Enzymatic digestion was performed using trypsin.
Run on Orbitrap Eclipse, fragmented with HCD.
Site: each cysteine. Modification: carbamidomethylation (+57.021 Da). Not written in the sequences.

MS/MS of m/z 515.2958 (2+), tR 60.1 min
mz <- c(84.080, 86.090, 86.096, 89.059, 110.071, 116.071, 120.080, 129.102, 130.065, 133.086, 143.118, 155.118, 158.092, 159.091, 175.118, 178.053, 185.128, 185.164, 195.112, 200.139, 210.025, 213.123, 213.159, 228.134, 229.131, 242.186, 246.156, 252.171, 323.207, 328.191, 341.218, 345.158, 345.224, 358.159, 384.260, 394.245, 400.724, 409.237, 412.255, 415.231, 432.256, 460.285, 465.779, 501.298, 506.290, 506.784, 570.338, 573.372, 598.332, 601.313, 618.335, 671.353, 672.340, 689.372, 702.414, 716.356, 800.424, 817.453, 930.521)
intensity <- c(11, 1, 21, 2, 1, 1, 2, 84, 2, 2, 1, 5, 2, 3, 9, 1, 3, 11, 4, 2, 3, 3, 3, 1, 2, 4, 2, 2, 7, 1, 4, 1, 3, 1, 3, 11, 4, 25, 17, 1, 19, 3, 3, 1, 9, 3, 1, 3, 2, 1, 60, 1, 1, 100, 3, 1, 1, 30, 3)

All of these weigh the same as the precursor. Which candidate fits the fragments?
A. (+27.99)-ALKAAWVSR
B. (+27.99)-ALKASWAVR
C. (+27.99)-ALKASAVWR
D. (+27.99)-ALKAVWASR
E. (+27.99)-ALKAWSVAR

(+27.99)-ALKAWSVAR, candidate E.

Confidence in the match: 0.90
Fragment matches: 689.372 = y6, 618.335 = y5, 409.237 = y7++, 86.096 = imm(L/I), 432.256 = y4, 412.255 = b4, 84.080 = imm(K-NH3), 394.245 = b4-H2O, 175.118 = y1, 506.290 = parent-H2O++, 323.207 = b3-H2O, 400.724 = y7-NH3++, 341.218 = b3, 195.112 = b2-H2O, 242.186 = internal LK, 465.779 = y8++, 345.224 = y3, 213.123 = b2, 185.128 = a2, 384.260 = a4, 159.091 = imm(W), 506.784 = parent-NH3++, 246.156 = y2, 598.332 = b5, 200.139 = internal KA, 229.131 = y2-NH3, 158.092 = y1-NH3, 672.340 = y6-NH3, 570.338 = a5, 415.231 = y4-NH3, 601.313 = y5-NH3, 345.158 = internal AWS